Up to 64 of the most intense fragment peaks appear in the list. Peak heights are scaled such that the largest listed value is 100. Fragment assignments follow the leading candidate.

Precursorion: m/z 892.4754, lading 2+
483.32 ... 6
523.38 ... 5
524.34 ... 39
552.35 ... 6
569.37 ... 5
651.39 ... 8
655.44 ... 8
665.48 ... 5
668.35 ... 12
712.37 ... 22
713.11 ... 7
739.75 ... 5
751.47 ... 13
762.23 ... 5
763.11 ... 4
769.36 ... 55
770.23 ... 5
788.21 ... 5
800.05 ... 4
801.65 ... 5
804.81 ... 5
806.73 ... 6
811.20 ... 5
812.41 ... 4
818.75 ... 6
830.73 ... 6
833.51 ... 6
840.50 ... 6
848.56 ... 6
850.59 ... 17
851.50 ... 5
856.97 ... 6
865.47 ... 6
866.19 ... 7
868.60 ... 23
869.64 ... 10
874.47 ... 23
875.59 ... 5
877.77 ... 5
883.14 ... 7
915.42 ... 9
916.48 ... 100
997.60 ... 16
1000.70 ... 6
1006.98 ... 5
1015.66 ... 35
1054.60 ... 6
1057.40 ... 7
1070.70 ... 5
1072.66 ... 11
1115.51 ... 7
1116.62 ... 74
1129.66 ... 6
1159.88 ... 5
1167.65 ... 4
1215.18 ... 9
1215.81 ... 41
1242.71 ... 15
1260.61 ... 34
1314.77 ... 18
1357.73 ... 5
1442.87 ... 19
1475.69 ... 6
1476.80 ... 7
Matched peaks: 916.48: y8+, 1116.62: y10+, 769.36: y7+ or b8+, 1215.81: y11+, 524.34: y4+, 1015.66: y9+, 1260.61: b13+, 868.60: b9+, 712.37: y6+, 1442.87: y13+, 1314.77: y12+, 850.59: b9-H2O+, 997.60: b10-H2O+ or y9-H2O+, 1242.71: b13-H2O+, 751.47: b8-H2O+ or y7-H2O+, 668.35: b7+, 1072.66: b11+, 869.64: b9+ iso1, 651.39: b7-NH3+, 655.44: y5+, 1054.60: b11-H2O+, 552.35: b6-NH3+, 1129.66: b12+, 840.50: a9+, 569.37: b6+, 1357.73: b14+, 800.05: y15++
Leading candidate: GQGVQVVTVFGGMPIER[Label:13C(6)15N(4)] (0.99)
Modifications: a heavy SILAC label on R17; Chemical formula: C72[13C]6H128N18[15N]4O23S; Monoisotopic mass: 1782.9326 Da; Explained intensity: 73%; Cleavages seen: 11 of 16; Organism: Staphylococcus aureus; Residues the ladder does not order: G1-Q2, G3-V4, F10-G11, I15-R17

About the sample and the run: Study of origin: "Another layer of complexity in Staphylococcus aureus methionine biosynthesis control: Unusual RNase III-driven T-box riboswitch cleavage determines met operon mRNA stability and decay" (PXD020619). Species sampled: Staphylococcus aureus subsp. aureus str. Newman. The peptides come from proteins digested with trypsin. MS2 fragmentation method: CID. Expect fragment mass errors of up to 0.5 m/z.